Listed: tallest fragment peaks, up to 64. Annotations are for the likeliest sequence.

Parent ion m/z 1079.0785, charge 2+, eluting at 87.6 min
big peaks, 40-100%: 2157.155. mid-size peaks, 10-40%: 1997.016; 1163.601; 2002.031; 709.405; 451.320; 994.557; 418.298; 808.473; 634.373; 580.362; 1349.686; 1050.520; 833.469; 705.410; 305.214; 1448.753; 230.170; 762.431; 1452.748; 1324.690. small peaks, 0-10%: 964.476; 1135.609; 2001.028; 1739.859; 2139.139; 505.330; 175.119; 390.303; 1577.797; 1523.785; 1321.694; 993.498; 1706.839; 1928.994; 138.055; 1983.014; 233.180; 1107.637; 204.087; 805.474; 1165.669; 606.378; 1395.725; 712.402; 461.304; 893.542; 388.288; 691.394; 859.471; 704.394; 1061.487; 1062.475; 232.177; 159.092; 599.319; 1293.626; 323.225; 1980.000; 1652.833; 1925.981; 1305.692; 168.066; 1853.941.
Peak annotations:
m/z 451.32: y1
m/z 580.36: y2
m/z 709.41: y3
m/z 808.47: y4
m/z 994.56: y5
m/z 1107.64: y6
m/z 1324.69: y8
m/z 1395.73: y9
m/z 1452.75: y10
m/z 1523.79: y11
m/z 1652.83: y12
m/z 1739.86: y13
m/z 418.30: b1
m/z 505.33: b2
m/z 634.37: b3
m/z 705.41: b4
m/z 762.43: b5
m/z 833.47: b6
m/z 993.50: b7
m/z 1050.52: b8
m/z 1163.60: b9
m/z 1349.69: b10
m/z 1448.75: b11
m/z 1577.80: b12
m/z 1706.84: b13
m/z 691.39: y3-H2O
m/z 390.30: a1
m/z 606.38: a3
m/z 805.47: a6
m/z 1135.61: a9
m/z 1321.69: a10
m/z 2157.16: parent
m/z 159.09: imm. W
m/z 305.21: intact tag
Best match: [TMTpro]-LSEAGAC[Carbamidomethyl]GLWVEEK[TMTpro]
Match probability: 0.99
Competing matches: -
Mods: a TMTpro tag on the N-terminus, carbamidomethylation on C7 and a TMTpro tag on K14
Formula: C83[13C]14H155N19[15N]4O29S
Calculated mass: 2156.1433 Da
Explained intensity: 72%
Cleavages seen: 13 of 13
Protein match: Spectrin beta chain, non-erythrocytic 2 (Sptbn2, Q9QWN8)
Organism: Rattus norvegicus
Observed mass: 2156.142 Da
Peptide ends: one end was not made by the enzyme

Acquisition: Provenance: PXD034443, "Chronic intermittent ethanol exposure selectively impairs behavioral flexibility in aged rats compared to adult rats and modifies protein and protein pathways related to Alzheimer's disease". Sampled organism(s): Rattus norvegicus. Sample details: material: hippocampus; time: young adult (8 weeks old at start); tmt mix: ethanol gavage and water gavage rats; fraction: 1. Proteins were cut into peptides with trypsin. For these measurements the instrument was Q Exactive HF.